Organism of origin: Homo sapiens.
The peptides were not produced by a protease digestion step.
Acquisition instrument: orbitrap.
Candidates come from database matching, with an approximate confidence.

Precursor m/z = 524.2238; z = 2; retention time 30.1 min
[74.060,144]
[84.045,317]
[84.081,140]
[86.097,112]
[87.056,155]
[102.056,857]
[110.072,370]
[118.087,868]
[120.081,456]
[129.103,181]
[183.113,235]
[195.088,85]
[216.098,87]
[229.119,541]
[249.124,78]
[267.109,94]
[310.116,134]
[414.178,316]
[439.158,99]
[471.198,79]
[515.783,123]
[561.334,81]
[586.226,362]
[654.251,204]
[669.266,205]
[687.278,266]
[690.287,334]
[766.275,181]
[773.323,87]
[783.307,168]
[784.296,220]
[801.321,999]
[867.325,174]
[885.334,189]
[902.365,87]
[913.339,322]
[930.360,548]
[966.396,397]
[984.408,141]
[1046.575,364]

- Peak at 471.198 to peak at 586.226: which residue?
  Spacing 115.028 -> aspartate (D), residue mass 115.027.

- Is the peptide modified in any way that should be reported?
  No reportable modification.

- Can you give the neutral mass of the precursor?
  A neutral mass of 1046.433 Da follows from (m/z − 1.00728) × 2.

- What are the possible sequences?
  FEHGDTNEV [99%]

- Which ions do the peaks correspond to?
  118.087 (y1 +V), 414.178 (b3 +FEH), 471.198 (b4 +G), 586.226 (b5 +D), 687.278 (b6 +T), 801.321 (b7 +N), 930.360 (b8 +E), 229.119 (y2-H2O), 669.266 (b6-H2O), 783.307 (b7-H2O), 784.296 (b7-NH3), 913.339 (b8-NH3), 249.124 (a2), 773.323 (a7), 902.365 (a8), 195.088 (internal HG), 216.098 (internal TN), 267.109 (internal EH), 310.116 (internal HGD), 439.158 (internal EHGD), 74.060 (T immonium), 84.045 (E-H2O immonium), 87.056 (N immonium), 102.056 (E immonium), 110.072 (H immonium), 120.081 (F immonium)

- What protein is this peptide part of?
  Programmed cell death protein 4 (PDCD4, Q53EL6), residues 176 to 184.

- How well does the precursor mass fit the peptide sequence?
  Calculated m/z: 524.2225; error: +2.4 ppm.

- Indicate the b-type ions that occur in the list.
  b3, b4, b5, b6, b7 and b8.